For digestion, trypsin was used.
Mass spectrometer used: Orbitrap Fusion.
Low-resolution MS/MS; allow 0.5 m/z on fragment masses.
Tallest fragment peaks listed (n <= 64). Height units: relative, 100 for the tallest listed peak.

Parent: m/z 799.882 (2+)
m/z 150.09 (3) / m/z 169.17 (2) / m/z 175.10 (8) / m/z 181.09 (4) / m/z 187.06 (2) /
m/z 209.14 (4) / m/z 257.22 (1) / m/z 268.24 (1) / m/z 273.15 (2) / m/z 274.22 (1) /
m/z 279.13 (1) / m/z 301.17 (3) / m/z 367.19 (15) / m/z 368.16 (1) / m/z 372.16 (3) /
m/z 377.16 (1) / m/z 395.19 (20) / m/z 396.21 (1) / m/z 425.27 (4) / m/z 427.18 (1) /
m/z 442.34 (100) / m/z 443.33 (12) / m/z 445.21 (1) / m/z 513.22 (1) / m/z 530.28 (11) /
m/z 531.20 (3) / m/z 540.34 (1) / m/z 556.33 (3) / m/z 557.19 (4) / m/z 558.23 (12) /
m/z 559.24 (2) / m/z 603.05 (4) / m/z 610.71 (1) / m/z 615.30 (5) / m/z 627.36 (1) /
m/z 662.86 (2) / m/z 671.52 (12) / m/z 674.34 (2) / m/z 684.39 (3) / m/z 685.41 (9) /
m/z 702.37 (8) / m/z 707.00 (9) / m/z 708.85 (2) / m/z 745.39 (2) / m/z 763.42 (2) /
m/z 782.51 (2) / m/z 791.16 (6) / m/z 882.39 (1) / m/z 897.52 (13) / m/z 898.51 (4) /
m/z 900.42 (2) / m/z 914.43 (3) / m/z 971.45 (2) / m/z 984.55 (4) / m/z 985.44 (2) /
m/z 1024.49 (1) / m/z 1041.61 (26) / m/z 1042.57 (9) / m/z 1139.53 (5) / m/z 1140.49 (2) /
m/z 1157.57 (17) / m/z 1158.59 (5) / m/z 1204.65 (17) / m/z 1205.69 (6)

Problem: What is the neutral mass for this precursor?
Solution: 1597.749 Da, i.e. (m/z − 1.00728) × 2.

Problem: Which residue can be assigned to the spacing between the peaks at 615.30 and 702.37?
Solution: The spacing comes out at 87.07. That corresponds to serine (S), residue mass 87.03.

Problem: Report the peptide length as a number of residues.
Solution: 15 residues.

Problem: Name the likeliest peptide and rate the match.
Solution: GEAHYGSPDKDPAVR
Chance of being right: 0.99

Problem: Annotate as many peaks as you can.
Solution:
175.10 → y1
187.06 → b2
367.19 → a4
395.19 → b4
396.21 → b4 isotope
425.27 → y4-NH3
442.34 → y4
443.33 → y4 isotope
530.28 → a5
558.23 → b5
559.24 → b5 isotope
603.05 → y11^2
615.30 → b6
671.52 → y12^2
674.34 → a7
684.39 → b7-H2O
685.41 → y6
702.37 → b7
707.00 → y13^2
897.52 → y8
898.51 → y8 isotope
914.43 → b9
984.55 → y9
985.44 → y9 isotope
1041.61 → y10
1139.53 → b11-H2O
1157.57 → b11
1158.59 → b11 isotope
1204.65 → y11
1205.69 → y11 isotope

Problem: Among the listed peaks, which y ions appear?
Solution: y1, y4, y6, y8, y9, y10, y11, y12 and y13.